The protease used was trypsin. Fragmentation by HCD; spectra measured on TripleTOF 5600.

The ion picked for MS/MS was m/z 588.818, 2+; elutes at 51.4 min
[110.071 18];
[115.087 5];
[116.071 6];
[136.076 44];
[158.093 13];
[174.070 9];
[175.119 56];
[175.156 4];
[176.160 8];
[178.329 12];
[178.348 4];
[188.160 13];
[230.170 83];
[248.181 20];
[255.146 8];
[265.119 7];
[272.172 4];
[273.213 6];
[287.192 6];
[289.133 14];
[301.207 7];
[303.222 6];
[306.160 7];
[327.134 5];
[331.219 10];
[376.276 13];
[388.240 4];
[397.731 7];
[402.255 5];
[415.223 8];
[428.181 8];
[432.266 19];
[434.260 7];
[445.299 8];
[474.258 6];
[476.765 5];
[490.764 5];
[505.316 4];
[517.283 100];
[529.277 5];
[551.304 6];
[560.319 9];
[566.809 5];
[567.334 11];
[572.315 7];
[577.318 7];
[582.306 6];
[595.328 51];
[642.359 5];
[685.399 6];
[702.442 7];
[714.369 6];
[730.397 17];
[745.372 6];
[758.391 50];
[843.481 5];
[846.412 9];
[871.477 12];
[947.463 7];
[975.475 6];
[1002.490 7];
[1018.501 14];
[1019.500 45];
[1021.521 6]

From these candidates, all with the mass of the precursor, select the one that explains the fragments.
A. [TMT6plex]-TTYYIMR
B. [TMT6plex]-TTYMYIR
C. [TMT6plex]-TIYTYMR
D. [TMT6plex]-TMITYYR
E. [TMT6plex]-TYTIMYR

A

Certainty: 0.99
Identified fragments: 230.170 = tag ion | 175.119 = y1 | 595.328 = b3 | 758.391 = b4 | 136.076 = imm. Y | 432.266 = b2 | 730.397 = a4 | 289.133 = y2-NH3 | 158.093 = y1-NH3 | 871.477 = b5 | 567.334 = a3 | 331.219 = b1 | 846.412 = y6 | 428.181 = internal-TYY | 306.160 = y2 | 577.318 = b3-H2O | 303.222 = a1 | 745.372 = y5 | 582.306 = y4 | 843.481 = a5